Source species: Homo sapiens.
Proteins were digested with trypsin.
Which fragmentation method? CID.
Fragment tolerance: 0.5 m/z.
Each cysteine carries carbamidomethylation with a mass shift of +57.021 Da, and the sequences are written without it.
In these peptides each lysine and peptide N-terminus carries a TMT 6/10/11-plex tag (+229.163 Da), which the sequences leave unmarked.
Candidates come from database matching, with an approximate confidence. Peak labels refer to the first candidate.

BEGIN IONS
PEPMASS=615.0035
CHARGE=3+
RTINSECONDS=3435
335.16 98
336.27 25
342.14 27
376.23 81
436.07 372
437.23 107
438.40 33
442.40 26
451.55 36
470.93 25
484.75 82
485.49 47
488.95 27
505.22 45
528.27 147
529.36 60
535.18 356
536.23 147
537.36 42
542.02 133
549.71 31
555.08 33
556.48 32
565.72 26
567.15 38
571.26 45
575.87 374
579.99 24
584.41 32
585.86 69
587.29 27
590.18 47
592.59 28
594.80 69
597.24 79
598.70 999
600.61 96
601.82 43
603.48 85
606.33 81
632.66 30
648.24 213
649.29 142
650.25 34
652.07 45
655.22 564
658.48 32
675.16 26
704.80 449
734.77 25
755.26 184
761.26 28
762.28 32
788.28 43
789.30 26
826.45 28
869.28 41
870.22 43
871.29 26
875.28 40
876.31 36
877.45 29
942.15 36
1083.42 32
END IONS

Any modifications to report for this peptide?
No, there is none to report.

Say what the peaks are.
- y2 +CR, 335.16
- y3 +T, 436.07
- y4 +V, 535.18
- y5 +L, 648.24
- y6 +L, 761.26
- b3 +GLQ, 528.27
- b7^2, 484.75
- b8^2 +N, 542.02
- b9^2 +L, 598.70
- b10^2 +L, 655.22
- b11^2 +V, 704.80
- b12^2 +T, 755.26
- y3 isotope, 437.23
- b3 isotope, 529.36
- y4 isotope, 536.23

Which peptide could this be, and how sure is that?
{"GLQPEDVNLLVTCR": "confident"}

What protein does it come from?
Sodium/myo-inositol cotransporter (SLC5A3, P53794), residues 597 to 610.

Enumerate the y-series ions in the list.
y2, y3, y4, y5 and y6.

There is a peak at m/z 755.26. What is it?
mz=755.26; ion=b12^2; description=the first 12 residues (GLQPEDVNLLVT), charge 2+